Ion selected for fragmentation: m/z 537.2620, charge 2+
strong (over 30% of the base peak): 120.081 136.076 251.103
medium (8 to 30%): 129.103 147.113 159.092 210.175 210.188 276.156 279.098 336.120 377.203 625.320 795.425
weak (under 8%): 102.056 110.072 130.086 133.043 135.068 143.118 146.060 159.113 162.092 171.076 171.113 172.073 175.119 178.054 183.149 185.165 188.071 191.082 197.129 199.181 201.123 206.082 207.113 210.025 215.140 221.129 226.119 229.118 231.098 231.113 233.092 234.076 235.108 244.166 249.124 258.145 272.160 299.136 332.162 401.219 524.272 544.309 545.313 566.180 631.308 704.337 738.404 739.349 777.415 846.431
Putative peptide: DYGITFTEK
Confidence in the match: firm, 99%
Runners-up: nothing close
Modified residues: none
Elemental formula: C49H72N10O17
Precursor mass error: +1.6 ppm
Share of listed intensity explained: 69%
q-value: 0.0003
From protein: Uncharacterized protein (BOX15_Mlig009193g1, A0A267G065)
Protein positions: 65-73
Protein's organism: Macrostomum lignano
Precursor neutral mass: 1072.509 Da
Order taken from the database: D1-Y2
Fragment ions:
| m/z | ion |
|---|---|
| 147.113 | y1 |
| 276.156 | y2 |
| 377.203 | y3 |
| 524.272 | y4 |
| 625.320 | y5 |
| 738.404 | y6 |
| 795.425 | y7 |
| 279.098 | b2 |
| 336.120 | b3 |
| 129.103 | y1-H2O |
| 130.086 | y1-NH3 |
| 258.145 | y2-H2O |
| 777.415 | y7-H2O |
| 251.103 | a2 |
| 143.118 | GI-CO internal |
| 171.113 | GI internal |
| 197.129 | IT-H2O internal |
| 215.140 | IT internal |
| 221.129 | TF-CO internal |
| 231.098 | TE internal |
| 231.113 | TF-H2O internal |
| 249.124 | TF internal |
| 272.160 | GIT internal |
| 102.056 | imm E |
| 120.081 | imm F |
| 136.076 | imm Y |

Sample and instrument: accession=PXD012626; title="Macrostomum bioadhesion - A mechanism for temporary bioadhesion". The sample analysed here came from Macrostomum lignano. Sample conditions: strain: DV1; material: tail tissue; extract: deglycosylated. Digestion of the proteins employed trypsin. Fragment spectra were generated by HCD and measured on Q Exactive.